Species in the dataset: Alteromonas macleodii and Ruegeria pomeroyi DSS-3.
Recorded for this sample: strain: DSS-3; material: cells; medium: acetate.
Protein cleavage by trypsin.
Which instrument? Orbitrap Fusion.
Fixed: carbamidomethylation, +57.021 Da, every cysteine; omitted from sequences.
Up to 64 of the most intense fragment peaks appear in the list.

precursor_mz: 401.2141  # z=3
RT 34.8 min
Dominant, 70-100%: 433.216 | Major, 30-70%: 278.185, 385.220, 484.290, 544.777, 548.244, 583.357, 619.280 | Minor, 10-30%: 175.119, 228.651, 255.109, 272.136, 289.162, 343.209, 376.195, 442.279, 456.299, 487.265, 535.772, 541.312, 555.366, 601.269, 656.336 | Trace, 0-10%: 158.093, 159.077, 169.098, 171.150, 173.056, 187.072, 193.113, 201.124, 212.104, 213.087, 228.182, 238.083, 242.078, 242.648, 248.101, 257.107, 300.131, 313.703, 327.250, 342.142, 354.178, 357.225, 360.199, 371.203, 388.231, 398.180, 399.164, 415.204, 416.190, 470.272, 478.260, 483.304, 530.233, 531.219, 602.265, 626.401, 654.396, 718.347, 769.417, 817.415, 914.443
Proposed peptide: IDRVVADGSNR, 99%
Molecular formula: C48H84N18O18
Error: -0.5 ppm
Explained intensity: 71%
Bond coverage: 10 of 10
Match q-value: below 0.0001
From protein: Cell division coordinator CpoB (cpoB, Q5LNU6)
Location: 87-97
Observed mass: 1200.620 Da
Order not fixed by the main ion series: none
Labelled peaks:
175.119,y1
289.162,y2
376.195,y3
433.216,y4
548.244,y5
619.280,y6
718.347,y7
817.415,y8
487.265,y9^2
544.777,y10^2
385.220,b3
193.113,b3^2
484.290,b4
242.648,b4^2
583.357,b5
654.396,b6
769.417,b7
158.093,y1-NH3
272.136,y2-NH3
415.204,y4-H2O
416.190,y4-NH3
530.233,y5-H2O
531.219,y5-NH3
601.269,y6-H2O
478.260,y9-H2O^2
535.772,y10-H2O^2
201.124,a2
357.225,a3
555.366,a5
626.401,a6
159.077,int AD-CO
173.056,int DG
187.072,int AD
371.203,int DRV
470.272,int DRVV